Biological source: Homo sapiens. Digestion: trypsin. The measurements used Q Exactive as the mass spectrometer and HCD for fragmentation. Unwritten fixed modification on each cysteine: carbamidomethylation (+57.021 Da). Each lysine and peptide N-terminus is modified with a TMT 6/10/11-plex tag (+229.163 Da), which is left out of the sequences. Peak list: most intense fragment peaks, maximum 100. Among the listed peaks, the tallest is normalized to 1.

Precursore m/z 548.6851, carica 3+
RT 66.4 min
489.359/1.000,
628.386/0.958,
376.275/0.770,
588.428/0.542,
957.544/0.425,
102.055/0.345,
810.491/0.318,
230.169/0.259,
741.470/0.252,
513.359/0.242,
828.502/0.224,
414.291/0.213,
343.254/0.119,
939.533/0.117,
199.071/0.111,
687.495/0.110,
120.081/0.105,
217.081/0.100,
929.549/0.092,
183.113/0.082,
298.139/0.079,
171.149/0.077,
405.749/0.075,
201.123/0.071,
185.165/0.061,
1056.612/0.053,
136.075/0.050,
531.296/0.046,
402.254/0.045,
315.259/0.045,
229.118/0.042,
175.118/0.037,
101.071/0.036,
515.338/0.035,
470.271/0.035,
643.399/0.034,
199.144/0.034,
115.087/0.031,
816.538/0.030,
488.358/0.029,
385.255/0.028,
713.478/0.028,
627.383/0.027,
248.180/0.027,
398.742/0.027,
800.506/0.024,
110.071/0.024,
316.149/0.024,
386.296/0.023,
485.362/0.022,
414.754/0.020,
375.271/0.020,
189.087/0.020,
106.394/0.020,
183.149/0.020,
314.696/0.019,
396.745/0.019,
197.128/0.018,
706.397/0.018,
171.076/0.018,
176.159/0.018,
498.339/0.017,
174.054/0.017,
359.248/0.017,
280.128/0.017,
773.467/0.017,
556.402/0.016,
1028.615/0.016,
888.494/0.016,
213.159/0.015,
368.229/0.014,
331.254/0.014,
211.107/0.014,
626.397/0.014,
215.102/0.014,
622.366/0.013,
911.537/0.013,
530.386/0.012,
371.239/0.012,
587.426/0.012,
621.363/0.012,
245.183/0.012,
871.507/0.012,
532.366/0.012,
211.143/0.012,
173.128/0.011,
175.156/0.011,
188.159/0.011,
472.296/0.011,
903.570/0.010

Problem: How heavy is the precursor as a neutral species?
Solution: Evaluating 3 × (m/z − 1.00728) gives 1643.033 Da.

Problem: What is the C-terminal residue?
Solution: Lysine, i.e. K.

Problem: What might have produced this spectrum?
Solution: {"LAVDLSEVVIK": 0.99}

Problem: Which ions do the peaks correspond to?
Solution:
* 489.359 = y2
* 628.386 = b4
* 376.275 = y1
* 588.428 = y3
* 957.544 = b7
* 102.055 = imm. E
* 810.491 = b6-18
* 230.169 = tag ion
* 741.470 = b5
* 513.359 = b3
* 828.502 = b6
* 414.291 = b2
* 343.254 = b1
* 939.533 = b7-18
* 199.071 = SE-18 internal
* 687.495 = y4
* 217.081 = SE internal
* 929.549 = a7
* 183.113 = LS-18 internal
* 298.139 = DLS-18 internal
* 171.149 = VV-28 internal
* 201.123 = LS internal
* 185.165 = VI-28 internal
* 1056.612 = b8
* 315.259 = a1
* 229.118 = DL internal
* 199.144 = VV internal
* 816.538 = y5
* 713.478 = a5
* 800.506 = a6
* 316.149 = DLS internal
* 386.296 = a2
* 485.362 = a3
* 189.087 = SE-28 internal
* 359.248 = y1-17
* 1028.615 = a8
* 213.159 = VI internal
* 215.102 = VD internal
* 245.183 = y2^2
* 173.128 = LS-28 internal
* 903.570 = y6

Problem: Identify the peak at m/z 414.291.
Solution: The ion observed at m/z 414.291 is b2. It represents the first 2 residues (LA), charge 1+.

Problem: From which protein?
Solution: Transformation/transcription domain-associated protein (TRRAP, Q9Y4A5), residues 2005 to 2015.